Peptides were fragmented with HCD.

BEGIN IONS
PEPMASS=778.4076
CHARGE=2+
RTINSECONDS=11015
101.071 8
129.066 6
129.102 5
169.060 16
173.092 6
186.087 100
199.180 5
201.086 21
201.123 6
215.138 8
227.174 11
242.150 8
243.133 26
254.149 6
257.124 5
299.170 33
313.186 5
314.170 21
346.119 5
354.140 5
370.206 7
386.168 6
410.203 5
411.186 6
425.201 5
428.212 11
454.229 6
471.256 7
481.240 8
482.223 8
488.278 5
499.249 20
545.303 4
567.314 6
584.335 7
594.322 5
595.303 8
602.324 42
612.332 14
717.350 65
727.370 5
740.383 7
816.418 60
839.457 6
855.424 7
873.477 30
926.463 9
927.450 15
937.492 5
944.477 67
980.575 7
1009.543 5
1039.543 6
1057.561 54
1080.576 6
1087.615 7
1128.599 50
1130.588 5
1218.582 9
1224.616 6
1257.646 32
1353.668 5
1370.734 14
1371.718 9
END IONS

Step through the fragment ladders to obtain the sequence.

Precursor record: m/z 778.4076 | charge 2+ | neutral mass 1554.801 Da.

y ladder, read from the C-terminal end, beginning with water plus a proton (19.018):
y(n) 488.278: +469.260 = unidentified residues
y(n) 545.303: +57.025 = G
y(n) 602.324: +57.021 = G
y(n) 717.350: +115.026 = D
y(n) 816.418: +99.068 = V
y(n) 944.477: +128.059 = Q
y(n) 1057.561: +113.084 = L/I
y(n) 1128.599: +71.038 = A
y(n) 1257.646: +129.047 = E
y(n) 1370.734: +113.088 = L/I
The whole peptide (MH+) lies 185.07 above the last y ion, matching tentatively A + N, or G + Q, order unknown

With a proton (1.007) as the starting point, the b ladder from the N-terminus reads:
b2 186.087: +185.080 = tentatively A + N, or G + Q, order unknown
b3 299.170: +113.083 = L/I
b4 428.212: +129.042 = E
b5 499.249: +71.037 = A
b6 612.332: +113.083 = L/I
b8 839.457: +227.125 = tentatively A + R, or L/I + N, or Q + V, order unknown

So far the sequence reads [185.080 Da]LEALQVDGG[469.260 Da], with masses in place of the unread parts. L is written for L/I.

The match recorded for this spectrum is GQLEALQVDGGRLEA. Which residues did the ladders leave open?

GQ weighs 185.080, for the gap of 185.080.
RLEA weighs 469.265, for the gap of 469.260.
The whole peptide comes to 1554.800 Da, against 1554.801 measured.

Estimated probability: 99%
Matched peaks:
y4: 488.278
y5 +G: 545.303
y6 +G: 602.324
y7 +D: 717.350
y8 +V: 816.418
y9 +Q: 944.477
y10 +L: 1057.561
y11 +A: 1128.599
y12 +E: 1257.646
y13 +L: 1370.734
b2 +GQ: 186.087
b3 +L: 299.170
b4 +E: 428.212
b5 +A: 499.249
b6 +L: 612.332
b8 +QV: 839.457
y2-H2O: 201.086
y3-H2O: 314.170
y4-NH3: 471.256
y9-H2O: 926.463
y9-NH3: 927.450
y10-H2O: 1039.543
b2-NH3: 169.060
b4-H2O: 410.203
b4-NH3: 411.186
b5-H2O: 481.240
b5-NH3: 482.223
b6-H2O: 594.322
b6-NH3: 595.303
a6: 584.335
int LE-CO: 215.138
int QL: 242.150
int LE: 243.133
int ALQ: 313.186
Q immonium: 101.071